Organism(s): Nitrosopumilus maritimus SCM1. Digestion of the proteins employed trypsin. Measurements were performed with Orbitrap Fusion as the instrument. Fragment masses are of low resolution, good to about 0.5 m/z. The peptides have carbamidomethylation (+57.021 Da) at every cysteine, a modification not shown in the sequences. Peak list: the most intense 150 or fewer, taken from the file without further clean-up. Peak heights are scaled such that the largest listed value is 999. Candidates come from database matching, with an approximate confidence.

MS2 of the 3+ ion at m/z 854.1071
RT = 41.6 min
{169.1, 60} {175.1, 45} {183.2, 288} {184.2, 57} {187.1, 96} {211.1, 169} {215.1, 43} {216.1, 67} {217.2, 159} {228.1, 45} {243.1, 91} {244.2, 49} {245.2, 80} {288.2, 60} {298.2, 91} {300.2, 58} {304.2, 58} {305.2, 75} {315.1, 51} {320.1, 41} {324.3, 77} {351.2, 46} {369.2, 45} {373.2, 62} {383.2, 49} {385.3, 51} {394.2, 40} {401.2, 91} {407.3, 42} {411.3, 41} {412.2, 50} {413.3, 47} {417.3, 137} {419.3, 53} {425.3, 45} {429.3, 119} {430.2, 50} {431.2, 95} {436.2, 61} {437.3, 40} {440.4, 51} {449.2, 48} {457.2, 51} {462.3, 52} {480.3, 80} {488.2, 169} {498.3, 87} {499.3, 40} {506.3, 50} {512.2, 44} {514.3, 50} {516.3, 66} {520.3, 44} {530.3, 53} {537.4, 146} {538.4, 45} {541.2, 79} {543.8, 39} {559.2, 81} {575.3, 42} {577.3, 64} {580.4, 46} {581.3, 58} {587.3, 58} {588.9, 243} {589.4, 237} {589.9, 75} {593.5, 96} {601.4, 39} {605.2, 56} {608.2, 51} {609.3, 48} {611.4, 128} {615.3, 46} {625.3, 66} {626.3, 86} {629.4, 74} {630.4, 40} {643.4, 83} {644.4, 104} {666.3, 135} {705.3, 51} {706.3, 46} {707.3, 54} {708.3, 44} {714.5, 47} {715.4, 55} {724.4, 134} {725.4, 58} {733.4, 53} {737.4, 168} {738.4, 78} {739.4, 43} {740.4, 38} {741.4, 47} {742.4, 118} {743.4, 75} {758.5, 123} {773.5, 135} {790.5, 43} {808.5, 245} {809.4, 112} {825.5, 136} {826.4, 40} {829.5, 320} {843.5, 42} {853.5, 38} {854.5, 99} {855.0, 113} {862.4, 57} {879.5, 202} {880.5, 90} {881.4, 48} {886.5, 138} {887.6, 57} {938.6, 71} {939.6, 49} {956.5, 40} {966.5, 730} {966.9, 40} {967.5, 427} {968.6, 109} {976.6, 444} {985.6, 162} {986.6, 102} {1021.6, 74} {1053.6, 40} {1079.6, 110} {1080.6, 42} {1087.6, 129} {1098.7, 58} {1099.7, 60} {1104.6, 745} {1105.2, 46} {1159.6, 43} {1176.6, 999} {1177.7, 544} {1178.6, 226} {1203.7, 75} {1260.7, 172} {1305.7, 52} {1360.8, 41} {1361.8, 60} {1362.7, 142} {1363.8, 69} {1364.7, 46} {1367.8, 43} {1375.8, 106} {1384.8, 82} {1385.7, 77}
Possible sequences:
#1 IMSSPLITINQGEPISAAAETMASK (0.99)
PTMs: none | Formula: C109H186N28O38S2 | Error: +2.7 ppm | Explained intensity: 40% | Bonds covered: 18 of 24 | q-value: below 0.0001 | Protein: Signal-transduction protein with CBS domains (Nmar_0568, A9A251) | Species: Nitrosopumilus maritimus | Order not shown by the fragments: I1-M2, S3-P5, N10-Q11, A23-K25
Annotation: 217.2 [a2 or y2-17]; 245.2 [b2]; 304.2 [a3]; 305.2 [y3]; 401.2 [b4-18]; 436.2 [y4]; 498.3 [b5-18]; 516.3 [b5]; 520.3 [y5-17]; 537.4 [y5]; 538.4 [y5+i]; 588.9 [y12(2+)]; 611.4 [b6-18]; 629.4 [b6]; 630.4 [b6+i]; 644.4 [y13-18(2+)]; 666.3 [y6]; 724.4 [b7-18]; 725.4 [b7-18+i]; 737.4 [y7]; 738.4 [y7+i]; 742.4 [b7]; 743.4 [b7+i]; 808.5 [y8]; 809.4 [y8+i]; 825.5 [b8-18]; 826.4 [b8-18+i]; 843.5 [b8]; 879.5 [y9]; 880.5 [y9+i]; 938.6 [b9-18]; 939.6 [b9-18+i]; 956.5 [b9]; 966.5 [y10]; 1053.6 [b10-17]; 1079.6 [y11]; 1080.6 [y11+i]; 1176.6 [y12]; 1177.7 [y12+i]; 1305.7 [y13]; 1362.7 [y14]; 1363.8 [y14+i]; 1384.8 [b13]; 1385.7 [b13+i]